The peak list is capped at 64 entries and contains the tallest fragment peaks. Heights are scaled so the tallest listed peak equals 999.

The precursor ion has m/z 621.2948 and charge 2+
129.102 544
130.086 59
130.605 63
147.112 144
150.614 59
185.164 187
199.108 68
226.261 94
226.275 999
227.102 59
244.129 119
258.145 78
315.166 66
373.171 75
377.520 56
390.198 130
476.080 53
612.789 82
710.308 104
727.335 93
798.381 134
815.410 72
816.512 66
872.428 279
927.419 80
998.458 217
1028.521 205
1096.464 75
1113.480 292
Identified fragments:
y1 +K	147.112
y3 +NE	390.198
y5 +W[Trp->Kynurenin]F	727.335
y6 +A	798.381
y7 +E	927.419
y8 +A	998.458
y9 +D	1113.480
b2 +KD	244.129
b3 +A	315.166
y1-18	129.102
y1-17	130.086
y2-18	258.145
y3-17	373.171
y5-17	710.308
y9-17	1096.464
b2-17	227.102
Proposed peptide: KDAEAW[Trp->Kynurenin]FNEK (fairly confident)
Modified residues: oxidation to kynurenine on W6
Calculated mass: 1240.5724 Da
Precursor mass error: +2.1 ppm
Matched intensity: 50%
Backbone bonds with an ion: 7 of 9
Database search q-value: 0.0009
Species: Homo sapiens
Neutral mass: 1240.575 Da
Residues whose order the peaks leave open: W6-F7, N8-E9

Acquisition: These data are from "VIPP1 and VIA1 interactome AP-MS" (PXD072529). Species listed for the study: Synechocystis sp. PCC 6803 and Chlamydomonas reinhardtii. Sample details: extract: co-immunoprecipitation eluate, in-gel trypsin digest. Digestion protease: trypsin. These are HCD spectra.